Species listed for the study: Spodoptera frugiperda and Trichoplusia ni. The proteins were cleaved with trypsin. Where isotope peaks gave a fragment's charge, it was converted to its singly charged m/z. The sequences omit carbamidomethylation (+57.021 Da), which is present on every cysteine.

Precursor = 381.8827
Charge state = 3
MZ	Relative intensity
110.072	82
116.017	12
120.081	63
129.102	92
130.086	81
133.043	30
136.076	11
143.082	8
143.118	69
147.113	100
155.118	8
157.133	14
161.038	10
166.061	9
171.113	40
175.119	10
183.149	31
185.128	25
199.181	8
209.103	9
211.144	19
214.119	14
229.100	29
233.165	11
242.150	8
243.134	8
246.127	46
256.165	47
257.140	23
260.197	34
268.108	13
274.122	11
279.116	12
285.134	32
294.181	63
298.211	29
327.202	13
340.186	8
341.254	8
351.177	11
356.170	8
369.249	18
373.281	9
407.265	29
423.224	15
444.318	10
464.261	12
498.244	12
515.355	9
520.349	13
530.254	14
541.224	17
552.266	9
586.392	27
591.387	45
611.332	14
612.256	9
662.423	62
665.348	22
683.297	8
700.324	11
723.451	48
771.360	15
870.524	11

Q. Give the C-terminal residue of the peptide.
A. Lysine, symbol K.

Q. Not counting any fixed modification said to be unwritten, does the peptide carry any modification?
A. No, nothing to report.

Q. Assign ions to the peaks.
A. 110.072 = imm. H; 120.081 = imm. F; 129.102 = y1-H2O; 130.086 = y1-NH3; 133.043 = a1; 147.113 = y1; 214.119 = int(AAA); 246.127 = a2; 256.165 = int(AAL); 260.197 = y2; 274.122 = b2; 298.211 = int(ALL); 327.202 = int(AAAL); 351.177 = int(HAAA); 356.170 = int(FHA); 369.249 = int(AALL); 373.281 = y3; 444.318 = y4; 515.355 = y5; 586.392 = y6; 700.324 = b6; 723.451 = y7; 771.360 = b7; 870.524 = y8

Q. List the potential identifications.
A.
1. CLFHAAALLK (99%)

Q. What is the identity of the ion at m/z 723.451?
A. m/z 723.451 is labelled y7, which refers to the last 7 residues (HAAALLK), charge 1+.

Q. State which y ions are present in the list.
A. y1, y2, y3, y4, y5, y6, y7 and y8.

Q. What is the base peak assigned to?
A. Peak at m/z 147.113, assigned y1: the last residue (K), charge 1+.

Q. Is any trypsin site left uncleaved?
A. None.